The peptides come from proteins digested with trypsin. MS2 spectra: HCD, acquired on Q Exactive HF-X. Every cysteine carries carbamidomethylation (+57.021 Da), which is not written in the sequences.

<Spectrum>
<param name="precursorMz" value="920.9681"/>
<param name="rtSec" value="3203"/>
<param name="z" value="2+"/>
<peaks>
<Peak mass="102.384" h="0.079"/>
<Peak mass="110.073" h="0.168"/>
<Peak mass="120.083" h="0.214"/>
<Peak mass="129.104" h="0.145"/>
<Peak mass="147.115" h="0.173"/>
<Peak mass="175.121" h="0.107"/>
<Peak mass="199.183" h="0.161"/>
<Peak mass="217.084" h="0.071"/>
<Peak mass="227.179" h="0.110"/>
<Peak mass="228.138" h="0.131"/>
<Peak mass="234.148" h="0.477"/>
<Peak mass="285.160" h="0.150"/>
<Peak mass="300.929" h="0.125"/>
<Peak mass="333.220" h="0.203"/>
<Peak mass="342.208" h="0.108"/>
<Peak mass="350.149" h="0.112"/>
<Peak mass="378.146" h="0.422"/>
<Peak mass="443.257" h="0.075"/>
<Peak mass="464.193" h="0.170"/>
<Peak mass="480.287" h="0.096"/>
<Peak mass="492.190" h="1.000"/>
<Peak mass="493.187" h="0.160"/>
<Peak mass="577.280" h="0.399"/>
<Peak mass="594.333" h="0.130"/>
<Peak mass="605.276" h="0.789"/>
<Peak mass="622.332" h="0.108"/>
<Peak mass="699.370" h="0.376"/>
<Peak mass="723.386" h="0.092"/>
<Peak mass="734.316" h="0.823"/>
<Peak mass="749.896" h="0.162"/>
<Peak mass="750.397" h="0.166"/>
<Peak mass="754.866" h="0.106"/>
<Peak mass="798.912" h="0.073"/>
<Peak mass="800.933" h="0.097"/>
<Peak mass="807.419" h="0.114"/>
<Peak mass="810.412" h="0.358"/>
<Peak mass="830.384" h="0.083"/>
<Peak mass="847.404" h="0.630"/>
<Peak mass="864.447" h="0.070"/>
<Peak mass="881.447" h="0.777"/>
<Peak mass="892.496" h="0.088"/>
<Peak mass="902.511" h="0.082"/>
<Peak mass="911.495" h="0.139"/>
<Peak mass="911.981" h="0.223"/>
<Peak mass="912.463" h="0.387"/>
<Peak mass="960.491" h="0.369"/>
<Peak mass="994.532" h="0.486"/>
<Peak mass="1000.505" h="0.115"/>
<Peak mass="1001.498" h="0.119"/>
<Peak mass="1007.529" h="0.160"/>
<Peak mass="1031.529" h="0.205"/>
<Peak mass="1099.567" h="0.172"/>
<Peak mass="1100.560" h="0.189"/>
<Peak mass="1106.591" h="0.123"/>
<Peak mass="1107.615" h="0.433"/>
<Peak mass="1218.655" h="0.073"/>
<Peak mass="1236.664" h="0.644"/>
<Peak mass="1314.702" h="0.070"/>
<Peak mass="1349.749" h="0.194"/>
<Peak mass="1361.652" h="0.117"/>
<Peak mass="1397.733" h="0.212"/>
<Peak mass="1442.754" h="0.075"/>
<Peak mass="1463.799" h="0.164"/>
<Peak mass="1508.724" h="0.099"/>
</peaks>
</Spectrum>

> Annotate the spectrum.
m/z 110.07: Imm-H
m/z 120.08: Imm-F
m/z 129.10: y1-H2O+
m/z 147.12: y1+
m/z 199.18: int(LI-CO)
m/z 217.08: int(SE)
m/z 227.18: int(LI)
m/z 228.14: int(NI)
m/z 234.15: y2+
m/z 333.22: y3+
m/z 350.15: a3+
m/z 378.15: b3+
m/z 464.19: a4+
m/z 480.29: y4+
m/z 492.19: b4+
m/z 577.28: a5+
m/z 594.33: y5+
m/z 605.28: b5+
m/z 734.32: b6+
m/z 754.87: b13++
m/z 800.93: y14++
m/z 810.41: y7+
m/z 830.38: b7-NH3+
m/z 847.40: b7+
m/z 881.45: y8+
m/z 912.46: p-NH3++
m/z 960.49: b8+
m/z 994.53: y9+
m/z 1031.53: b9+
m/z 1100.56: b10-H2O+
m/z 1107.62: y10+
m/z 1218.66: y11-H2O+
m/z 1236.66: y11+
m/z 1349.75: y12+
m/z 1361.65: b12+
m/z 1463.80: y13+
m/z 1508.72: b13+

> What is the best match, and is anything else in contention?
[-17.0265]-QEHNIELIASENFVSK, probability 99%

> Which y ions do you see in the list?
y1, y2, y3, y4, y5, y7, y8, y9, y10, y11, y12, y13 and y14.

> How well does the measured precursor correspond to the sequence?
The theoretical m/z is 920.9574, which gives an error of +11.6 ppm.

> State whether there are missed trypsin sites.
No site was missed.